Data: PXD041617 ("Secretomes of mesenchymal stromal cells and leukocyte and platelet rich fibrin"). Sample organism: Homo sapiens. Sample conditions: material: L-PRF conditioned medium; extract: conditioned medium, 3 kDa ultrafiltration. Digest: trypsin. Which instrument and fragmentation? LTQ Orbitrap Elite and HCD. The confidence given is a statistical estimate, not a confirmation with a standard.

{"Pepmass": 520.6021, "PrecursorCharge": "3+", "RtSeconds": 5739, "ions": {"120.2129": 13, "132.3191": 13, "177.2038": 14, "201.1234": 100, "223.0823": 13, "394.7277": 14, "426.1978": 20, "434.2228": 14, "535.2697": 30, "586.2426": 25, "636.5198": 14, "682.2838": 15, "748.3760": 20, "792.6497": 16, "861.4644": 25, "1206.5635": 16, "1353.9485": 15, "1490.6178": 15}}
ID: DIDANGILNVTATDK
How sure: highly likely
Intensity explained: 55%
Measured neutral mass: 1558.784 Da
Labelled peaks: 201.1234 a2, 434.2228 y4, 535.2697 y5, 586.2426 b6, 748.3760 y7, 861.4644 y8